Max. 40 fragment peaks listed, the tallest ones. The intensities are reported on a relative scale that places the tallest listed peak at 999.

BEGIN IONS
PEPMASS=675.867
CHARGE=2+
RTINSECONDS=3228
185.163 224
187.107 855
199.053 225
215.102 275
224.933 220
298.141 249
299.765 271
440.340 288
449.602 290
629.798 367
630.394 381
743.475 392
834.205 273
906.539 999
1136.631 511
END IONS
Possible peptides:
1) DVTEYLQTLLR - high, 90%
Mods: none
Elemental formula: C60H99N15O20
Calculated mass: 1349.7191 Da
Intensity explained: 63%
From protein: Centractin (CTHT_0062690, G0SE70)
Measured neutral mass: 1349.719 Da
Interpreted peaks: 630.394 is y5 | 743.475 is y6 | 906.539 is y7 | 1136.631 is y9 | 215.102 is b2 | 298.141 is b3-H2O | 187.107 is a2

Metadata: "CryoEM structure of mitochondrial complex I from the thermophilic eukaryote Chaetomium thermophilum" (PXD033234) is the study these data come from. Sample from Thermochaetoides thermophila. Experimental condition: material: purified mitochondrial complex I. The peptides result from digestion with trypsin. Precursors were fragmented using HCD; instrument: Orbitrap Fusion Lumos.